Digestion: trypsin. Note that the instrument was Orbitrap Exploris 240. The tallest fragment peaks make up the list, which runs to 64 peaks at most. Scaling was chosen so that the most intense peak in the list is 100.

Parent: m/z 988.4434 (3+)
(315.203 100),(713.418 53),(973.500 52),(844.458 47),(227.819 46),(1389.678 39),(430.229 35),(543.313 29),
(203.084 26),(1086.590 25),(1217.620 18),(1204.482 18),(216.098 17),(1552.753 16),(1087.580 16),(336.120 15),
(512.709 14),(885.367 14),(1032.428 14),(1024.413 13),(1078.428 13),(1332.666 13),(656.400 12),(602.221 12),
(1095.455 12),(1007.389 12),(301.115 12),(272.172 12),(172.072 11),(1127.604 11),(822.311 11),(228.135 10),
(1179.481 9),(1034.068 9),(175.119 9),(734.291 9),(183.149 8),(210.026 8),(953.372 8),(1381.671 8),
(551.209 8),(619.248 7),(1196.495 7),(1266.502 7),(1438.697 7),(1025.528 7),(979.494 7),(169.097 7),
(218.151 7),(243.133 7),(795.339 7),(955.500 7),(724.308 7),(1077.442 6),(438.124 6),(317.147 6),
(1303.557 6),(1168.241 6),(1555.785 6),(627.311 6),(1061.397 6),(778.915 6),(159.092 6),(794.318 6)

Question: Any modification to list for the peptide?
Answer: None to report.

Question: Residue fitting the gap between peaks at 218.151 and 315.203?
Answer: A difference of 97.052 is observed; it matches proline (P), residue mass 97.053.

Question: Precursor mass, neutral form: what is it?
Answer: (m/z − 1.00728) × 3 = 2962.308 Da.

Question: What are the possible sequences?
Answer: NGEGNFGYNAATSQYGDMLEMGILDPAK
Reliability: confident, 99%

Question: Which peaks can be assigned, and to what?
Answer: 315.203 y3 | 713.418 y7 | 973.500 y9 | 844.458 y8 | 1389.678 y13 | 430.229 y4 | 543.313 y5 | 1086.590 y10 | 1217.620 y11 | 216.098 SQ internal | 1552.753 y14 | 336.120 YGD internal | 1024.413 b10 | 1078.428 b11-NH3 | 1332.666 y12 | 656.400 y6 | 602.221 b6-NH3 | 1095.455 b11 | 1007.389 b10-NH3 | 301.115 b3 | 172.072 b2 | 822.311 b8-NH3 | 1179.481 b12-NH3 | 953.372 b9 | 619.248 b6 | 1196.495 b12 | 1266.502 b13-NH3 | 169.097 PA internal | 218.151 y2 | 243.133 LE internal | 955.500 y9-H2O | 1077.442 b11-H2O | 317.147 TSQ internal

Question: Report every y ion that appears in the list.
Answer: y2, y3, y4, y5, y6, y7, y8, y9, y10, y11, y12, y13 and y14.

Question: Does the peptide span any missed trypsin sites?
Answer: No missed cleavages.

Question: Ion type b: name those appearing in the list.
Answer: b2, b3, b6, b9, b10, b11 and b12.